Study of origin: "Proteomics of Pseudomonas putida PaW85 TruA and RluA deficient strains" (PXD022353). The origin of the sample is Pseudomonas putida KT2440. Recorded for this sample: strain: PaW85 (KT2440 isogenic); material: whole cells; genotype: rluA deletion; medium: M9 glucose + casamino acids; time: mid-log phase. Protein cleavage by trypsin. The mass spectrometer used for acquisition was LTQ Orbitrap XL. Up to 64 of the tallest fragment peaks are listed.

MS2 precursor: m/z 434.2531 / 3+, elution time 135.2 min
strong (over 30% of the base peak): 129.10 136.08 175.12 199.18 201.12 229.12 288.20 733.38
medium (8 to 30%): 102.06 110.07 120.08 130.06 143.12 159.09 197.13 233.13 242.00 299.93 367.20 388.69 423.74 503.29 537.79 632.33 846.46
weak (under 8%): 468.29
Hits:
#1 LIDLLTEAKER, probability 0.99
Modifications: none
Formula: C57H101N15O19
Intensity explained: 55%
Precursor neutral mass: 1299.737 Da
Fragment ions: imm(E) = 102.06 | y1+ = 175.12 | a2+ = 199.18 | int(ID-CO) = 201.12 | int(ID) = 229.12 | y6++ = 367.20 | y7++ = 423.74 | y4+ = 503.29 | y9++ = 537.79 | y5+ = 632.33 | y6+ = 733.38 | y7+ = 846.46